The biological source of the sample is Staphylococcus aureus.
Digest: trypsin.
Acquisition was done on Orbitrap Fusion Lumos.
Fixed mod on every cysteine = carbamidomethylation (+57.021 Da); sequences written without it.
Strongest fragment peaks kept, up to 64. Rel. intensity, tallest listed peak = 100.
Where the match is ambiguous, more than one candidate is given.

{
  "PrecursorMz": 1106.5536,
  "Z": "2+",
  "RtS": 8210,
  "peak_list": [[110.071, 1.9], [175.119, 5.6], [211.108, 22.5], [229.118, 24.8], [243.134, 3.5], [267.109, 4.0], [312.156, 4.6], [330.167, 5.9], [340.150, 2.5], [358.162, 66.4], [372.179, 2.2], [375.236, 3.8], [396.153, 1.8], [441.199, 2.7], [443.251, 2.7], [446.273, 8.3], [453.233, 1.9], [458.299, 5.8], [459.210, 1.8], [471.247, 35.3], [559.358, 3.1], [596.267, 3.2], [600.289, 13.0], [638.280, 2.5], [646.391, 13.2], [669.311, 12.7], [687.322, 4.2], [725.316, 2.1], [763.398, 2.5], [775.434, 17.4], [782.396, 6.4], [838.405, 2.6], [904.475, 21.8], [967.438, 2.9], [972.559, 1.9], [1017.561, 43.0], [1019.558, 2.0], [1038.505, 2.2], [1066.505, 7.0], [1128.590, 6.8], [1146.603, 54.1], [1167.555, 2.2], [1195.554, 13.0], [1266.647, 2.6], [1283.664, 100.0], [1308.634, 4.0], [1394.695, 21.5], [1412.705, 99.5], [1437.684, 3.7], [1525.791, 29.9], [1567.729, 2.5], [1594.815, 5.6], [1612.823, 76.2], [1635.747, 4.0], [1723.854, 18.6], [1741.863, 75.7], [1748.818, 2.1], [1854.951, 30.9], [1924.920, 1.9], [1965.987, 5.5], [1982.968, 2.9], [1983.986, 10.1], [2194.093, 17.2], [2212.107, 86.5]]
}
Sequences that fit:
1) [Acetyl]-SVEIESIEHELEESIASLR (99%)
Calculated monoisotopic mass: 2211.0907 Da
Share of listed intensity explained: 95%
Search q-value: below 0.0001
Protein match: Peroxide-responsive repressor PerR (perR, Q9RQL3)
Location: 2-20
Taxon: Staphylococcus aureus
Stretches of unproven order: S1-V2
Marked peaks:
175.119 y1
375.236 y3
446.273 y4
559.358 y5
646.391 y6
775.434 y7
904.475 y8
1017.561 y9
1146.603 y10
1283.664 y11
1412.705 y12
1525.791 y13
763.398 y13^2
1612.823 y14
1741.863 y15
1854.951 y16
1983.986 y17
229.118 b2
358.162 b3
471.247 b4
600.289 b5
687.322 b6
1066.505 b9
1195.554 b10
1308.634 b11
1437.684 b12
1924.920 b17
1128.590 y10-H2O
1266.647 y11-NH3
1394.695 y12-H2O
1594.815 y14-H2O
1723.854 y15-H2O
1965.987 y17-H2O
211.108 b2-H2O
340.150 b3-H2O
453.233 b4-H2O
669.311 b6-H2O
782.396 b7-H2O
1635.747 b14-H2O
1748.818 b15-H2O
330.167 a3
443.251 a4
1167.555 a10
2212.107 precursor
243.134 internal EI
267.109 internal EH
372.179 internal EIE
396.153 internal EHE
459.210 internal EIES
110.071 imm. H